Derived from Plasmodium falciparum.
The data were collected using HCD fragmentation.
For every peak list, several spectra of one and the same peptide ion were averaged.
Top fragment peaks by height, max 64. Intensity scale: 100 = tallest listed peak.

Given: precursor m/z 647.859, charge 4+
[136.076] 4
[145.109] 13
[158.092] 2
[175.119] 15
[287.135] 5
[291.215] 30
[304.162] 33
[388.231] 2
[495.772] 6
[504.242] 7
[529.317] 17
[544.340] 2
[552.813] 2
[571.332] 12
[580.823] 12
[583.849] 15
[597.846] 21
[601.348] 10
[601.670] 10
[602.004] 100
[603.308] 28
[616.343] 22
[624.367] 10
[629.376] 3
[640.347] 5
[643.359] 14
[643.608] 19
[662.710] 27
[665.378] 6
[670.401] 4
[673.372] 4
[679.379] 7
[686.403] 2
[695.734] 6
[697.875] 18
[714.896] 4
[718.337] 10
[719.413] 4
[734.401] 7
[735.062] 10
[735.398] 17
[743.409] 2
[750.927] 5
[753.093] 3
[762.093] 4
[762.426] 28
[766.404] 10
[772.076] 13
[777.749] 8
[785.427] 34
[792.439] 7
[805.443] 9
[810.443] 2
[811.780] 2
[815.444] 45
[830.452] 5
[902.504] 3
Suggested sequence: (itraq4)-LQGQVDK(itraq4)HYAGLK(itraq4)DVAEER (prob. 0.99)
Mods: an iTRAQ 4-plex tag on the N-terminus, an iTRAQ 4-plex tag on K7 and an iTRAQ 4-plex tag on K13 | Chemical formula: C105[13C]9H186N31[15N]3O34 | Calculated monoisotopic mass: 2587.4084 Da | Intensity explained: 77% | Bond coverage: 17 of 18 | Residues whose order the peaks leave open: G3-Q4
Interpreted peaks: y13+++ at 602.004 | b6+ at 785.427 | y2+ at 304.162 | b17+++ at 762.426 | y5+ at 603.308 | b14+++ at 662.710 | y10++ at 616.343 | b8++ at 597.846 | prec-NH3++++ at 643.608 | y11++ at 697.875 | b7++ at 529.317 | y17+++ 13C at 735.398 | y1+ at 175.119 | prec-H2O++++ at 643.359 | tag ion at 145.109 | y9++ at 580.823 | b4+ at 571.332 | b13+++ at 624.367 | y17+++ at 735.062 | y12++ at 766.404 | y6+ at 718.337 | b18+++ at 805.443 | y18+++ at 777.749 | y4+ at 504.242 | b9++ at 679.379 | b11-H2O++ at 734.401 | y7++ at 495.772 | b15+++ at 695.734 | y2-NH3+ at 287.135 | y14+++ at 640.347 | imm(Y) at 136.076 | b5+ at 670.401 | b10++ at 714.896 | y15+++ at 673.372 | b16+++ at 719.413 | y13++ at 902.504 | int DK(itraq4) at 388.231 | b11++ at 743.409 | y1-NH3+ at 158.092